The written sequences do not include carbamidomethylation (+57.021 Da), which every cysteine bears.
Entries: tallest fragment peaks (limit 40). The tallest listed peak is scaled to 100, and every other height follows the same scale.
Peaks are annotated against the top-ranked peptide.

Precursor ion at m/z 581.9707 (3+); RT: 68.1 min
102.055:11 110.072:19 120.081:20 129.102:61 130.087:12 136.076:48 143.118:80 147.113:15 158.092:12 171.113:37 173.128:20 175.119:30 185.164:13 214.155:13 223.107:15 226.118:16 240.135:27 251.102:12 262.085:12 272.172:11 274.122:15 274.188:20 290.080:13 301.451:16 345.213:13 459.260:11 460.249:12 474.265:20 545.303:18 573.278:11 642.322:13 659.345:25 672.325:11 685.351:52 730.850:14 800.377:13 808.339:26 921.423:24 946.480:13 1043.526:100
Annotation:
175.119: y1
274.188: y2
474.265: y4
545.303: y5
659.345: y6
946.480: y9
1043.526: y10
730.850: y13++
171.113: b2
573.278: b5
158.092: y1-NH3
642.322: y6-NH3
143.118: a2
262.085: int. CE-CO
274.122: int. LC
290.080: int. CE
102.055: Imm-E
Interpretation: AVLCEKPMGVNAAEVR
Chance of being right: 0.90
Molecular formula: C73H126N22O23S2 | Calculated monoisotopic mass: 1742.8808 Da | Precursor mass error: +5.4 ppm | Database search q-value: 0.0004 | Precursor neutral mass: 1742.890 Da

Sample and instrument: Taxon: Sus scrofa domesticus. Proteins were proteolysed with trypsin. Acquisition details: instrument Q Exactive HF, fragmentation HCD.